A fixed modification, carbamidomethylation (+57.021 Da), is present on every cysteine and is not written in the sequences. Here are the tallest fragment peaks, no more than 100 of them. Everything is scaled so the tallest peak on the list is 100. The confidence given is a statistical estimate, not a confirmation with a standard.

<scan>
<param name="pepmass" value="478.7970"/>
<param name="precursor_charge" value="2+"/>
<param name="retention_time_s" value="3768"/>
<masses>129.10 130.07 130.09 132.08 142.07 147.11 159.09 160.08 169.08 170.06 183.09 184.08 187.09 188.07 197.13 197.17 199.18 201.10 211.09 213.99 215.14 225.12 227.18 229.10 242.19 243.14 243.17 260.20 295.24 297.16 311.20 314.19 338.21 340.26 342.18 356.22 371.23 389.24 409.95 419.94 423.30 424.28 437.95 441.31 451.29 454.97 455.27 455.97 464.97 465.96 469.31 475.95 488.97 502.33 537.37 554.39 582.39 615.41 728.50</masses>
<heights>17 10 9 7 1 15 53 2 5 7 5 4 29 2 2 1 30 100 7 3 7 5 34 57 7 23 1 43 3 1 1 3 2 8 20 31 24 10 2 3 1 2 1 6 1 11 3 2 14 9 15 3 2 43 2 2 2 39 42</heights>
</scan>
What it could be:
- (ac)-WLLLELK [90%]
- (ac)-WIIIELK [10%]
Modifications: acetylation on the N-terminus
Explained intensity: 81%
Fragment ions for the leading candidate:
- 129.10: y1-18
- 130.09: y1-17
- 147.11: y1
- 159.09: Imm-W
- 199.18: internal-LL-28
- 201.10: a1
- 215.14: internal-LE-28
- 225.12: internal-LE-18
- 227.18: internal-LL
- 229.10: b1
- 242.19: y2-18
- 243.14: internal-LE
- 243.17: y2-17
- 260.20: y2
- 314.19: a2
- 338.21: internal-LLE-18
- 340.26: internal-LLL
- 342.18: b2
- 356.22: internal-LLE
- 371.23: y3-18
- 389.24: y3
- 455.27: b3
- 469.31: internal-LLLE
- 502.33: y4
- 615.41: y5
- 728.50: y6

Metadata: Organism of origin: Homo sapiens. Digestion: trypsin. Fragmentation mode: HCD.